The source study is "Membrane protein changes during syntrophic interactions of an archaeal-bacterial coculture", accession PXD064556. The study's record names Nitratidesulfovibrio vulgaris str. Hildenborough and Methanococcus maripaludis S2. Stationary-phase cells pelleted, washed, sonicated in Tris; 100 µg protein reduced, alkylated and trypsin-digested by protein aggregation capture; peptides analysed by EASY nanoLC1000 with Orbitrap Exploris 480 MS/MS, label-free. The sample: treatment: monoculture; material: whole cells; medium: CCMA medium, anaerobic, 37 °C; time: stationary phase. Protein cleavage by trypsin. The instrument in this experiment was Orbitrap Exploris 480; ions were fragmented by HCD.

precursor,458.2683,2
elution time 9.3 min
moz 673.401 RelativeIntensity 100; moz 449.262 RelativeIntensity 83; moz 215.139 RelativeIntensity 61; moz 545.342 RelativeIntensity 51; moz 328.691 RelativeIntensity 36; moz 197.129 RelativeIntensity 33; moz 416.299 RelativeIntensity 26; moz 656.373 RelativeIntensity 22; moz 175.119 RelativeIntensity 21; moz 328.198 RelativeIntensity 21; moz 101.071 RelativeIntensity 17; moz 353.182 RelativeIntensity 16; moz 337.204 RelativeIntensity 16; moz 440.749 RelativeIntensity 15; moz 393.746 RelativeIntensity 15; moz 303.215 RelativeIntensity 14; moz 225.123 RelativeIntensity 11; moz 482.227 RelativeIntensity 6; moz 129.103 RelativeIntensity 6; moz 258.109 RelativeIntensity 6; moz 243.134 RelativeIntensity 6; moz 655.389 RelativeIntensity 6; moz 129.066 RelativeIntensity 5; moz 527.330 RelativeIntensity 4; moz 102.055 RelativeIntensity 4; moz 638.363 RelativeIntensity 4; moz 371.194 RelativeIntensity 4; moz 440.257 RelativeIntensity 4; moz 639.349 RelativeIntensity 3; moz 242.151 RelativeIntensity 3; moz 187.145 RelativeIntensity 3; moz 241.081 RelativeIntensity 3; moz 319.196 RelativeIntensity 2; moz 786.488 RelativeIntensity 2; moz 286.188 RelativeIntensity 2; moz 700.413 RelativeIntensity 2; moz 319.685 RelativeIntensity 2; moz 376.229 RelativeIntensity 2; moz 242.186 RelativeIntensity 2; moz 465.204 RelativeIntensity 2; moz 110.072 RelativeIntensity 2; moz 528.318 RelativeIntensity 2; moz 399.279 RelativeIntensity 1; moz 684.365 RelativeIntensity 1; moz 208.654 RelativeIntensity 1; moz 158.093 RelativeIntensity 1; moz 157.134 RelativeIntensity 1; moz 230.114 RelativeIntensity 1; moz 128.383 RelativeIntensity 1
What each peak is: y1 = 175.12, y2 = 303.22, y3 = 416.30, y4 = 545.34, y5 = 673.40, y5^2 = 337.20, y6 = 786.49, y6^2 = 393.75, b2 = 243.13, b3 = 371.19, y1-NH3 = 158.09, y2-NH3 = 286.19, y4-H2O = 527.33, y4-NH3 = 528.32, y5-H2O = 655.39, y5-NH3 = 656.37, y5-H2O^2 = 328.20, y5-NH3^2 = 328.69, b2-H2O = 225.12, b3-H2O = 353.18, b4-H2O = 482.23, a1 = 102.06, a2 = 215.14, p-H2O^2 = 449.26, int QE-CO = 230.11, int IQ = 242.15, int LK = 242.19, int QE = 258.11, immonium Q = 101.07
Assignment: EIQELKR 99%
Mods: none | Molecular formula: C39H70N12O13 | Calculated mass: 914.5185 Da | Precursor error: +3.8 ppm | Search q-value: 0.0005 | From protein: Ribosome maturation protein SDO1 (MMP0250, Q6M0M0) | Organism: Methanococcus maripaludis | Neutral mass: 914.522 Da